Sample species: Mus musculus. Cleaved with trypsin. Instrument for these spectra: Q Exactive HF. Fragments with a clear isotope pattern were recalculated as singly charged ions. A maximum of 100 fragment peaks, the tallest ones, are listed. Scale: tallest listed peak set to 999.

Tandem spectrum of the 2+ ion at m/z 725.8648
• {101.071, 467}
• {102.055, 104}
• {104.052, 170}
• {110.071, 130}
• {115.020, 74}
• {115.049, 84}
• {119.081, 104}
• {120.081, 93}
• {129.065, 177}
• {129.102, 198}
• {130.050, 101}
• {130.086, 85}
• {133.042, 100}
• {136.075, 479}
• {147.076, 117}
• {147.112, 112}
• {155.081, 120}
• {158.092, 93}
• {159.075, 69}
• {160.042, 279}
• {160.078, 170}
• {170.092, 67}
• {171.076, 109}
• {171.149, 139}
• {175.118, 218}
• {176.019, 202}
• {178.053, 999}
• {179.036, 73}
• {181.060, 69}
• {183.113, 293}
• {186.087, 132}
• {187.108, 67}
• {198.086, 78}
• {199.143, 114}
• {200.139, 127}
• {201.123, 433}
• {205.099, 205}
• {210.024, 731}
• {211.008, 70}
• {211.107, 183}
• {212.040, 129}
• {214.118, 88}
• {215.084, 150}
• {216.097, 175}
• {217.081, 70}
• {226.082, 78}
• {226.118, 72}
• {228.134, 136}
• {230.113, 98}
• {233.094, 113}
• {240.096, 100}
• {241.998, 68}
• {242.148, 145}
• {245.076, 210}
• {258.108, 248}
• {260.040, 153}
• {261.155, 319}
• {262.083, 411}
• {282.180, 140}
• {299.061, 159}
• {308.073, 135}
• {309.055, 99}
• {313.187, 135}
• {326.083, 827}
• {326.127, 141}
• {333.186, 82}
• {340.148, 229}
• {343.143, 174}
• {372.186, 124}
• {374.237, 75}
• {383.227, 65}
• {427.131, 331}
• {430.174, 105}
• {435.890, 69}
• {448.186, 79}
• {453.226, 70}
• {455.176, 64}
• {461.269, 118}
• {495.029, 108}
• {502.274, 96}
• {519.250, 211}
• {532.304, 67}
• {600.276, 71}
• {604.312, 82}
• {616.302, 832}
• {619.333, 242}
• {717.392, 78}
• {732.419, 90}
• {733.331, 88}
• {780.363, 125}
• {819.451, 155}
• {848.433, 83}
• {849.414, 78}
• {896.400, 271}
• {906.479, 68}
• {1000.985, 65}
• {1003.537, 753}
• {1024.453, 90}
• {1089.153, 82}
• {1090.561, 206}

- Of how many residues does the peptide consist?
  Length: 15 residues.

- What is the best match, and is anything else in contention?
  1. MTQSPSSLSASLGGK (very high)

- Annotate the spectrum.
  147.112 y(1), 261.155 y(3), 374.237 y(4), 461.269 y(5), 532.304 y(6), 619.333 y(7), 732.419 y(8), 819.451 y(9), 906.479 y(10), 1003.537 y(11), 502.274 y(11) 2+, 1090.561 y(12), 233.094 b(2), 448.186 b(4), 129.102 y(1)-H2O, 130.086 y(1)-NH3, 187.108 y(2)-NH3, 215.084 b(2)-H2O, 343.143 b(3)-H2O, 430.174 b(4)-H2O, 205.099 a(2), 101.071 imm(Q), 104.052 imm(M)

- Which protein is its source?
  Immunoglobulin kappa chain variable 19-93 (Igkv19-93, A0A0G2JFZ3), residues 24 to 38.

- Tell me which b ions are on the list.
  b2 and b4.

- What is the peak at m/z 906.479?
  At m/z 906.479 the ion is y(10), which denotes the last 10 residues (SSLSASLGGK), charge 1+.